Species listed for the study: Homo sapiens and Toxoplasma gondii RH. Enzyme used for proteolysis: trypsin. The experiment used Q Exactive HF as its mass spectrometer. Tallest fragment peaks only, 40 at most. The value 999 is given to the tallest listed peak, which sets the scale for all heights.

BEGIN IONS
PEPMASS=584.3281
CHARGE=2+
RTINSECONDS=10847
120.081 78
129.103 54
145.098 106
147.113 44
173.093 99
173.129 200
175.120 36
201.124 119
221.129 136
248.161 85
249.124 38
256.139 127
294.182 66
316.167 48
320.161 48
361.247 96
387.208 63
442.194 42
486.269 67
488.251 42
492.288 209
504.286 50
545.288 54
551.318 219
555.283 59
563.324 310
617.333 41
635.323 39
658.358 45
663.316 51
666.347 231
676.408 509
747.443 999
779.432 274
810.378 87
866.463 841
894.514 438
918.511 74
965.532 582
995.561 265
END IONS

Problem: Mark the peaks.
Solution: immonium F = 120.081 | y1-H2O = 129.103 | a2 = 145.098 | y1 = 147.113 | b2 = 173.093 | int(TF-CO) = 221.129 | y2 = 248.161 | int(TF) = 249.124 | int(LAM) = 316.167 | int(ATF) = 320.161 | y3 = 361.247 | int(ALAM) = 387.208 | y4 = 492.288 | y5 = 563.324 | b7-H2O = 658.358 | y6 = 676.408 | y7 = 747.443 | y8 = 894.514 | y9 = 995.561

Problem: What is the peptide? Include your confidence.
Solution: TATFALAMLTK
ID confidence: confident
Looks chimeric with: SLVSLDGSLFK/2 at m/z 583.33, with b2 = 201.124 | y2 = 294.182 | y5 = 551.318 | y6 = 666.347 | y7 = 779.432 | y8 = 866.463 | y9 = 965.532